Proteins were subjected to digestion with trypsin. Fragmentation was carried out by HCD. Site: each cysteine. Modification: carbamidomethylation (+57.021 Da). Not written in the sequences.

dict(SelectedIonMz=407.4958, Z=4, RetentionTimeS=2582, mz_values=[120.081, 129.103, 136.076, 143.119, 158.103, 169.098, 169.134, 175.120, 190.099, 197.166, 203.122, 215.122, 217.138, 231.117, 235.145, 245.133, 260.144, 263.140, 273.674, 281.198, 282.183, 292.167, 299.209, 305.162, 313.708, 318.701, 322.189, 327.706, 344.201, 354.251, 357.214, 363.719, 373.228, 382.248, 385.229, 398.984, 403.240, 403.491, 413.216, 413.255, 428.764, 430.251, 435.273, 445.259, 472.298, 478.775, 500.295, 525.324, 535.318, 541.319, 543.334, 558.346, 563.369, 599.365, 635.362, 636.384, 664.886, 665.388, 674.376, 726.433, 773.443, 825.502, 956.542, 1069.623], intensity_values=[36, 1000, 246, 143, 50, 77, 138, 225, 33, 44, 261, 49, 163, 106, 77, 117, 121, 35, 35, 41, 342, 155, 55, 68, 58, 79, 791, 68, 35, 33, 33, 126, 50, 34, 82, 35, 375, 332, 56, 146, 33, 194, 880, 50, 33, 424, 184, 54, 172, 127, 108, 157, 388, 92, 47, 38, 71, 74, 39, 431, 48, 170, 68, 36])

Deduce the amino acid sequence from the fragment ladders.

Precursor (4+) at m/z 407.4958: neutral mass 1625.954 Da.

For the y series, read from the C-terminus and start from water plus a proton (19.018):
y1 175.120: +156.102 = R
y2 322.189: +147.069 = F
y3 435.273: +113.084 = L/I
y4 563.369: +128.096 = K
y5 726.433: +163.064 = Y
y6 825.502: +99.069 = V
y7 956.542: +131.040 = M
y8 1069.623: +113.081 = L/I
Mass difference, last y ion to MH+: 557.34 = an unassigned stretch

b-ion series, N-terminus onward, starting at 1.007 (a proton):
b ion 299.209: +298.202 = an unassigned stretch
b ion 430.251: +131.042 = M
b ion 558.346: +128.095 = K

From these steps alone: <gap 298.202>MKLMVYKLFR. I and L are not distinguished.

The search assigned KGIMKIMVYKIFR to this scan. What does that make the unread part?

298.202: KGI, 298.200 by calculation
The whole peptide comes to 1625.951 Da, against 1625.954 measured.

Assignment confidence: firm
Matched peaks: 120.081 -> immonium F | 136.076 -> immonium Y | 169.098 -> b2-NH3 | 175.120 -> y1 | 203.122 -> internal MV-CO | 217.138 -> internal IM-CO | 231.117 -> internal MV | 235.145 -> internal VY-CO | 245.133 -> internal IM | 260.144 -> internal MK | 263.140 -> internal VY | 273.674 -> y4-NH3++ | 281.198 -> b3-H2O | 292.167 -> internal YK | 299.209 -> b3 | 305.162 -> y2-NH3 | 322.189 -> y2 | 327.706 -> b6-NH3++ | 344.201 -> internal IMV | 357.214 -> y8+++ | 363.719 -> y5++ | 373.228 -> internal IMK | 403.240 -> precursor-NH3++++ | 403.491 -> precursor-NH3++++ isotope | 413.255 -> y6++ | 430.251 -> b4 | 435.273 -> y3 | 472.298 -> internal KIMV | 478.775 -> y7++ | 500.295 -> y12+++ | 535.318 -> y8++ | 541.319 -> b5-NH3 | 558.346 -> b5 | 563.369 -> y4 | 599.365 -> y9++ | 664.886 -> y10++ | 665.388 -> y10++ isotope | 726.433 -> y5 | 825.502 -> y6 | 956.542 -> y7 | 1069.623 -> y8